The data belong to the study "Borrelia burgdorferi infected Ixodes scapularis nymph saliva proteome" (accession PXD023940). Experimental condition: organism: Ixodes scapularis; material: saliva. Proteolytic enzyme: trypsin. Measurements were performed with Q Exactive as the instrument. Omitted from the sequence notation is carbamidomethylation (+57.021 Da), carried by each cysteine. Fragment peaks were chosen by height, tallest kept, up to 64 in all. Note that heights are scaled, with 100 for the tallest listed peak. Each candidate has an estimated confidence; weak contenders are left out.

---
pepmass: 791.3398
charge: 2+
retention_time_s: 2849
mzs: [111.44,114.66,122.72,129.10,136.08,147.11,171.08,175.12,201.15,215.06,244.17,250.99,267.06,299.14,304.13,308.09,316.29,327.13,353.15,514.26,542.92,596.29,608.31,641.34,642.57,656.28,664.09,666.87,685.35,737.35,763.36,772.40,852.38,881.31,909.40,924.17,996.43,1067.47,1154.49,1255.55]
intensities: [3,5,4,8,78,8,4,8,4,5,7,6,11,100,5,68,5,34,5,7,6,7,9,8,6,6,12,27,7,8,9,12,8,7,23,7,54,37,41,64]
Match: YYTSASGDETCSLK
Match probability: 0.99
Molecular formula: C66H100N16O27S
Calculated mass: 1580.6665 Da
Annotated peaks:
* 129.10 = y1-18
* 136.08 = Y immonium
* 147.11 = y1
* 299.14 = a2
* 327.13 = b2
* 608.31 = y5
* 737.35 = y6
* 852.38 = y7
* 909.40 = y8
* 996.43 = y9
* 1067.47 = y10
* 1154.49 = y11
* 1255.55 = y12